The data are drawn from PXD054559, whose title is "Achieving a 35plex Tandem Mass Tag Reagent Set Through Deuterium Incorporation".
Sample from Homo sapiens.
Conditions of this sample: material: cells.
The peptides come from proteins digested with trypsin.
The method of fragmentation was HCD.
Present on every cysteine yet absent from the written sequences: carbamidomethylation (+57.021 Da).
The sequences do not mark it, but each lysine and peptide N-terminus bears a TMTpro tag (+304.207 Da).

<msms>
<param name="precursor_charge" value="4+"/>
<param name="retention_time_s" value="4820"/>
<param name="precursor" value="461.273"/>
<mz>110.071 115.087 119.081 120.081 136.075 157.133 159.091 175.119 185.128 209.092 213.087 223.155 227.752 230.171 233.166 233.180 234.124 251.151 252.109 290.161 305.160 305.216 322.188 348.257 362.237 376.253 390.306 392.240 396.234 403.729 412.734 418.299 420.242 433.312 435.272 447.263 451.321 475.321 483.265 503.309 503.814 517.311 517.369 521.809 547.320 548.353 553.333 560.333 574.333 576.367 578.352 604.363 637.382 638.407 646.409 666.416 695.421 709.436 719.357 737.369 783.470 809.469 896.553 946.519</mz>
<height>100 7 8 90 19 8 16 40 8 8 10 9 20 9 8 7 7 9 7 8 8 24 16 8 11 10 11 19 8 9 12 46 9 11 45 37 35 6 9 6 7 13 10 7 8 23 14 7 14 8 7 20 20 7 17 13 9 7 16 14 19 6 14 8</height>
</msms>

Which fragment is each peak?
m/z 110.071: immonium H
m/z 120.081: immonium F
m/z 418.299: b1
m/z 435.272: y3
m/z 175.119: y1
m/z 305.216: whole tag
m/z 548.353: y4
m/z 783.470: b4
m/z 392.240: b4++
m/z 646.409: b3
m/z 322.188: y2
m/z 896.553: b5
m/z 574.333: b7++
m/z 517.311: b6++
m/z 390.306: a1
m/z 517.369: b2
m/z 251.151: int(HL)
m/z 695.421: y5
m/z 223.155: int(HL-CO)
m/z 305.160: y2-NH3
m/z 946.519: y7
m/z 252.109: int(HN)
m/z 809.469: y6

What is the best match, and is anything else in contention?
LVEHLHNFILFR
Probability: 0.99

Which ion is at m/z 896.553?
The peak at m/z 896.553 is b5: the first 5 residues (LVEHL), charge 1+.

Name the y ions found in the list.
y1, y2, y3, y4, y5, y6 and y7.

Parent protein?
ATP-binding cassette sub-family D member 3 (ABCD3, P28288), residues 299 to 310.

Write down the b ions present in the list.
b1, b2, b3, b4, b5, b6 and b7.